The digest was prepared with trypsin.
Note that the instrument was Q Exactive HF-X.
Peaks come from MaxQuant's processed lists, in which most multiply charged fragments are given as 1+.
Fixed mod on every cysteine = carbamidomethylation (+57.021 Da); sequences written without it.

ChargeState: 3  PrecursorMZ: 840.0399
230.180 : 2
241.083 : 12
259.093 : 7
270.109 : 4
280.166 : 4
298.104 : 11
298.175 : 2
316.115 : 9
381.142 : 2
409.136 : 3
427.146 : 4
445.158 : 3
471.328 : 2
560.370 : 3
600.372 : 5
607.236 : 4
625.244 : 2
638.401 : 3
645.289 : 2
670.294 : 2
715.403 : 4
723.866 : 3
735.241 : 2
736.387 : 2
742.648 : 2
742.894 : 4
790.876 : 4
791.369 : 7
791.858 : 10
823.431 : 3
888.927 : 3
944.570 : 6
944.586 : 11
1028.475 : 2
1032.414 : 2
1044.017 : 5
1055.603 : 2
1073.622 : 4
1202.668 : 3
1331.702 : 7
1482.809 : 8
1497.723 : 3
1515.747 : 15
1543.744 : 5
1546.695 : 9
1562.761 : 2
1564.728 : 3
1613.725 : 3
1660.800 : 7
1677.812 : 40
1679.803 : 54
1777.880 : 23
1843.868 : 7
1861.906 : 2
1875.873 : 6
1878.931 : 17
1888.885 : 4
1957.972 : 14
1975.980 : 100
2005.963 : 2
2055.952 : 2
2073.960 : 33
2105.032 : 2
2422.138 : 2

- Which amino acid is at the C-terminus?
  Lysine, written K.

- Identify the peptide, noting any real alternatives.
  EGEEPTVYS(+79.97)DEEEPK(+4.03)DESAR(+6.02)K(+4.03)
Estimated confidence: very likely, 95%

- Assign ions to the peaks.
  - y4, 471.328
- y5, 600.372
- y6, 715.403
- y8, 944.570
- y9, 1073.622
- y10, 1202.668
- y11, 1331.702
- y12^2, 723.866
- y13, 1613.725
- y15, 1875.873
- y17, 2073.960
- b3, 316.115
- b4, 445.158
- y9-H2O, 1055.603
- y13-H3PO4, 1515.747
- y15-H3PO4, 1777.880
- y16-H3PO4, 1878.931
- y17-H3PO4, 1975.980
- y17-H2O, 2055.952
- y17-H2O^2, 1028.475
- y18-H3PO4, 2105.032
- b3-H2O, 298.104
- b4-H2O, 427.146
- b6-H2O, 625.244
- int. PK(+4.03), 230.180
- int. EE-H2O, 241.083
- int. EE, 259.093
- int. PTV-H2O, 280.166
- int. PTV, 298.175

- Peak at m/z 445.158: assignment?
  The peak at m/z 445.158 belongs to b4, i.e. the first 4 residues (EGEE), charge 1+.

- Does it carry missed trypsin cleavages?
  No, none.

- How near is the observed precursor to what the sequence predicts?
  Compared with the calculated m/z (840.0399), the error amounts to 0.0 ppm.

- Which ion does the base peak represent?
  The peak at m/z 1975.980 is assigned to y17-H3PO4, which represents the last 17 residues (PTVYSDEEEPKDESARK), charge 1+ after loss of phosphoric acid.